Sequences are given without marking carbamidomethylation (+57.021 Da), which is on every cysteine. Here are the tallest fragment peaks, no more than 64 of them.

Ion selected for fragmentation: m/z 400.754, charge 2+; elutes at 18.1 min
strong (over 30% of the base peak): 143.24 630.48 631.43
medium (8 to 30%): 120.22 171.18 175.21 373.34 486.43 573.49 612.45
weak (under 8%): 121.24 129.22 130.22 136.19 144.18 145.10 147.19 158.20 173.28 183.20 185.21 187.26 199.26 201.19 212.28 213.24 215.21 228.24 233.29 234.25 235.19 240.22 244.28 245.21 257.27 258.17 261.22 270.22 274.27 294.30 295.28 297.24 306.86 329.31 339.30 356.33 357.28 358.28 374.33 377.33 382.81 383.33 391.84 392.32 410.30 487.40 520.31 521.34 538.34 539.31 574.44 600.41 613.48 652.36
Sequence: GLGSIVVR
Posterior probability: 0.99
Mods: none; Chemical formula: C35H65N11O10; Calculated mass: 799.4916 Da; Share of listed intensity explained: 67%; Source protein: Putative snRNP Sm-like protein (Nmar_0221, A9A2Y9); Protein positions: 57-64; Organism: Nitrosopumilus maritimus; Measured neutral mass: 799.493 Da
Ions assigned: 143.24 a_2, 171.18 b_2, 175.21 y_1, 228.24 b_3, 257.27 y_2-NH3, 274.27 y_2, 297.24 b_4-H2O, 356.33 y_3-NH3, 373.34 y_3, 374.33 y_3 isotope, 410.30 b_5-H2O, 486.43 y_4, 487.40 y_4 isotope, 573.49 y_5, 574.44 y_5 isotope, 612.45 y_6-H2O, 630.48 y_6, 631.43 y_6 isotope

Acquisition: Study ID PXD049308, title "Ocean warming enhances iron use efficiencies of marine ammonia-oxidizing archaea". Organism(s): Nitrosopumilus maritimus SCM1. The digestion used trypsin. Data were collected on Orbitrap Fusion. Low-resolution MS/MS; allow 0.5 m/z on fragment masses.